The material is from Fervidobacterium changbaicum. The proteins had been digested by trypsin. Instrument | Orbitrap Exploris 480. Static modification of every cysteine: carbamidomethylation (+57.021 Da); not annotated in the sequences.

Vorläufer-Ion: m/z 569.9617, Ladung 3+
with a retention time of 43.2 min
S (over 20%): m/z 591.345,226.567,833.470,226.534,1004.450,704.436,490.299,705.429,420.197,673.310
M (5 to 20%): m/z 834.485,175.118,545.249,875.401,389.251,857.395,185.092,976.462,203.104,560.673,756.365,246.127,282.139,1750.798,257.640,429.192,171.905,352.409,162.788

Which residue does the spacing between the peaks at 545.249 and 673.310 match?
The interval measures 128.061 and matches glutamine (Q), residue mass 128.059.

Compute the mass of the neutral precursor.
The calculation (m/z − 1.00728) × 3 returns 1706.863 Da.

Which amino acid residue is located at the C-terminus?
R, that is, arginine.

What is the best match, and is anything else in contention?
CLRDQTTEITTTLR
Probability: 0.99
Not ruled out: n/a

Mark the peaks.
175.118 is y1, 389.251 is y3, 490.299 is y4, 591.345 is y5, 704.436 is y6, 833.470 is y7, 545.249 is b4, 673.310 is b5, 875.401 is b7, 1004.450 is b8, 857.395 is b7-H2O, 429.192 is b7-H2O(2+), 246.127 is a2, 185.092 is internal TT-H2O, 203.104 is internal TT

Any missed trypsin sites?
1 missed: after R3.

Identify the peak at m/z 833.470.
m/z 833.470: y7, the last 7 residues (EITTTLR), charge 1+.